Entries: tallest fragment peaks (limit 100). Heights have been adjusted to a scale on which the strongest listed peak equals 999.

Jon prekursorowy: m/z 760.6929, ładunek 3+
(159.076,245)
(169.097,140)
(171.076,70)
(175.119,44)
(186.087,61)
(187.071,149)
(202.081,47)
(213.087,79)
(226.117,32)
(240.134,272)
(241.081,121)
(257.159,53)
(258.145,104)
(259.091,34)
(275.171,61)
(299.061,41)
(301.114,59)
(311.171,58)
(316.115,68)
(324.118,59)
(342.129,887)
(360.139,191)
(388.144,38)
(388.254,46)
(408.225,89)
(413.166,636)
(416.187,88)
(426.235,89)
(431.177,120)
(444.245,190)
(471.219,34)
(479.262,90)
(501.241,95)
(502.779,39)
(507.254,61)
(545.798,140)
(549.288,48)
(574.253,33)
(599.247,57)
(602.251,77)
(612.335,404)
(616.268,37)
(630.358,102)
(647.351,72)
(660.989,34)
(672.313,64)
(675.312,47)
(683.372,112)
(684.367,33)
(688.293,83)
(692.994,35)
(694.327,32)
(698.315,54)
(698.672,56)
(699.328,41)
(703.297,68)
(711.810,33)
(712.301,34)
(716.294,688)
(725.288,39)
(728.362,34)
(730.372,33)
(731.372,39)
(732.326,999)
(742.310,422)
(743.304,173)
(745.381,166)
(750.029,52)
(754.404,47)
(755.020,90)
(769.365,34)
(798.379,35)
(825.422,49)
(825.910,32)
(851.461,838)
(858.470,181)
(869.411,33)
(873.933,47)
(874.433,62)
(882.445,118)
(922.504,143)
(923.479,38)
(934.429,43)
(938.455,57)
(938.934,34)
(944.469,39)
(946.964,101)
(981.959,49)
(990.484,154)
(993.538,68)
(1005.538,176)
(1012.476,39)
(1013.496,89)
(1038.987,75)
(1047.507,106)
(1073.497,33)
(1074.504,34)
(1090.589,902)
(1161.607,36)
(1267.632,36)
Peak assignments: y(2) 275.171, y(3) 388.254, y(5) 630.358, y(6) 745.381, y(7) 858.470, y(8) 1005.538, y(13)(2+) 825.422, y(14)(2+) 882.445, y(15)(2+) 946.964, y(16)(2+) 990.484, y(17)(2+) 1047.507, y(17)(3+) 698.672, b(2) 187.071, b(3) 301.114, b(4) 388.144, b(12)(2+) 711.810, y(2)-H2O 257.159, y(2)-NH3 258.145, y(6)-NH3 728.362, y(14)-NH3(2+) 873.933, y(15)-NH3(2+) 938.455, y(16)-NH3(2+) 981.959, y(17)-NH3(2+) 1038.987, y(18)-NH3(2+) 1074.504, b(12)-NH3(2+) 703.297, a(2) 159.076, parent-NH3(3+) 755.020, y(14)-NH3(2+) M+1 874.433
Possible identities:
  DANSENC(cam)NKNKFLDQNLQK - 99%
PTMs: carbamidomethylation on C7
Backbone bonds with an ion: 11 of 18
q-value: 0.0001
From protein: Desmoplakin (DSP, P15924)
Location: 1046-1064
Protein's organism: Homo sapiens
Precursor neutral mass: 2279.057 Da

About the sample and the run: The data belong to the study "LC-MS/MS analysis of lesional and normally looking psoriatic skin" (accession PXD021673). The sample originates from Homo sapiens. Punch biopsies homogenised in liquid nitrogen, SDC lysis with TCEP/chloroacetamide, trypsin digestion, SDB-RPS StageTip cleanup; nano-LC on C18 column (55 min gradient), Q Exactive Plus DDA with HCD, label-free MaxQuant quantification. Experimental condition: material: healthy skin; clinical group: healthy volunteer. Protease: trypsin. How were the ions fragmented? By HCD.